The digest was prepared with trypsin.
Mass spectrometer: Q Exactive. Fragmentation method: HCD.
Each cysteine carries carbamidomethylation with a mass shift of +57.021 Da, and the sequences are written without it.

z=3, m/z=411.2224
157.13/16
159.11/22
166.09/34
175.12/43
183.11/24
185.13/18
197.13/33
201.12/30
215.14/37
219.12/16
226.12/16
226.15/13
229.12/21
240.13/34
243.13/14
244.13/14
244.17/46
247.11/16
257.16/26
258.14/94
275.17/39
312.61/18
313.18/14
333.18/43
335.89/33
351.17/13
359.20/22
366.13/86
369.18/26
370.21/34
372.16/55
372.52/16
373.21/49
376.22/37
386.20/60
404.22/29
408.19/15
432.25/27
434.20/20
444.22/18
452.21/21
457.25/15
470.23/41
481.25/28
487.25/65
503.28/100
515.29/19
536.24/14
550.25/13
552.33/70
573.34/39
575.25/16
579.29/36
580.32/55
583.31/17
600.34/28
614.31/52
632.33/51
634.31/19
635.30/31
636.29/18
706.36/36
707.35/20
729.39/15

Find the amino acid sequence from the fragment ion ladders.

A neutral mass of 1230.645 Da follows from the precursor at m/z 411.2224 with charge 3+.

The y ions, taken from the C-terminus, build up from water plus a proton (19.018):
y2 275.17: +256.15 = perhaps K + Q (order unknown)
y3 404.22: +129.05 = E
y4 503.28: +99.06 = V
y5 632.33: +129.05 = E
From: last y ion; to: whole peptide (MH+); difference: 599.32 = residues left unassigned

b-ion series, N-terminus onward, starting at 1.007 (a proton):
b2 258.14: +257.13 = perhaps A + W, or E + K, or R + T (order unknown)
b3 359.20: +101.06 = T
b4 487.25: +128.05 = Q
b5 600.34: +113.09 = L/I
b6 729.39: +129.05 = E

Result: [gap 257.13]TQLEVE[gap 256.15], incomplete where a mass is shown. L = Leu or Ile.

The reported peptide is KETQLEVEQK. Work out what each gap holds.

257.13: KE, 257.138 by calculation
256.15: QK, 256.154 by calculation
Whole peptide: calculated 1230.646 Da, measured 1230.645.

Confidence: 0.99
Marked peaks:
  503.28 y4+
  258.14 b2+
  487.25 b4+
  386.20 y3-H2O+
  614.31 y5-H2O+
  632.33 y5+
  373.21 y6++
  470.23 b4-NH3+
  275.17 y2+
  240.13 b2-H2O+
  404.22 y3+
  600.34 b5+
  257.16 y2-H2O+
  359.20 b3+
  583.31 b5-NH3+
  729.39 b6+
  244.13 b4++